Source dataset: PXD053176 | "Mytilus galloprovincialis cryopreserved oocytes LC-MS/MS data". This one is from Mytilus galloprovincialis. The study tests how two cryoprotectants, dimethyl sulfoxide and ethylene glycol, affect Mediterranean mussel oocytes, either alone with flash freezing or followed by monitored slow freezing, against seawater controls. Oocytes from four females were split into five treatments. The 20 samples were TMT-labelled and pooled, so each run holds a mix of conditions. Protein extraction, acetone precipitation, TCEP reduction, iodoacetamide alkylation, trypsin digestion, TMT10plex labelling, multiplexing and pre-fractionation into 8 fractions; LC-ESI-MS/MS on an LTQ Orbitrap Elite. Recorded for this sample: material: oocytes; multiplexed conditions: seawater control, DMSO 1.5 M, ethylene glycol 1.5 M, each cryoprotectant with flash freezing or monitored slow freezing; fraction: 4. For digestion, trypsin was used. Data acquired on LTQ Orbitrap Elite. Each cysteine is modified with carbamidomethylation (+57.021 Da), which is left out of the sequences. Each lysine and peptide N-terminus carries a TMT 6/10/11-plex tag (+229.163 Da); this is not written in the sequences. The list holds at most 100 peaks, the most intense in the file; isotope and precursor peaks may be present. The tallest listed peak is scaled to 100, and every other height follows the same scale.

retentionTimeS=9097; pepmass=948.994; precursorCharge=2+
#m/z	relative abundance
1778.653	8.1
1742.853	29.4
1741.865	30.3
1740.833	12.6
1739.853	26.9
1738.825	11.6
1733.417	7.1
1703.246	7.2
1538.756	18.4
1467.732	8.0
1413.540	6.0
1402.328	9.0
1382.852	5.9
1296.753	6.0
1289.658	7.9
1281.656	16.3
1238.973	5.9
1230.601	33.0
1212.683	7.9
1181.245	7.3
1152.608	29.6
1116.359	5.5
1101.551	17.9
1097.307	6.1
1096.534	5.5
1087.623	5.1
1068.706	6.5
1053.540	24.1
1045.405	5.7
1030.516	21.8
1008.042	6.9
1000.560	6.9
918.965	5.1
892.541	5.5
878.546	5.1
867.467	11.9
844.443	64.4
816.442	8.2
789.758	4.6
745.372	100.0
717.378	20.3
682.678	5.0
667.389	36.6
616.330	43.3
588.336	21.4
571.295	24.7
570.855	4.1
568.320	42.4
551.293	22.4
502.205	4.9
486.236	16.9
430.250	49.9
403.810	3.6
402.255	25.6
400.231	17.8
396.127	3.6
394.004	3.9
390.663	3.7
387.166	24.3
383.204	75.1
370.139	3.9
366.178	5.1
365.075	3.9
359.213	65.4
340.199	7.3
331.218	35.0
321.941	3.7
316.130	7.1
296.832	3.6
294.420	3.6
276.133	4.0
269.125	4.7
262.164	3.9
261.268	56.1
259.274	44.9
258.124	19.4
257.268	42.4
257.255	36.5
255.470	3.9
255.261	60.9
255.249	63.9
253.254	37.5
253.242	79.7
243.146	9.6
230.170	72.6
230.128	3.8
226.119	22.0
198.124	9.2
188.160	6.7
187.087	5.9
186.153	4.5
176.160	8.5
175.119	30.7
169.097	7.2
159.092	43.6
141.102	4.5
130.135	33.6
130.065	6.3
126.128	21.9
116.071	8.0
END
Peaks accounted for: [(126.128, "tag reporter"), (130.135, "tag reporter"), (141.102, "int. PA-28"), (159.092, "imm. W"), (169.097, "int. PA"), (175.119, "y1"), (198.124, "int. PQ-28"), (226.119, "int. PQ"), (230.128, "int. AW-28"), (230.170, "whole tag"), (258.124, "int. AW"), (316.130, "int. WE"), (331.218, "a1"), (359.213, "b1"), (383.204, "y3-17"), (387.166, "int. AWE"), (400.231, "y3"), (402.255, "a2"), (430.250, "b2"), (486.236, "int. AWEV"), (551.293, "y5-17"), (568.320, "y5"), (588.336, "a3"), (616.330, "b3"), (667.389, "y6"), (717.378, "a4"), (745.372, "b4"), (816.442, "a5"), (844.443, "b5"), (867.467, "y8"), (1030.516, "b6"), (1053.540, "y9"), (1101.551, "b7"), (1152.608, "y10"), (1230.601, "b8"), (1281.656, "y11"), (1467.732, "y12")]
First choice: EAWEVWAEVPAPQR, almost certain
Modifications: only the fixed ones; Chemical formula: C85[13C]4H130N21[15N]O24; Calculated monoisotopic mass: 1895.9733 Da; Matched intensity: 57%; Protein: aldehyde dehydrogenase (NAD(+)) (MGAL_10B063889, A0A8B6H615); Taxon: Mytilus galloprovincialis; Measured neutral mass: 1895.973 Da; Residues whose order the peaks leave open: P10-A11, P12-Q13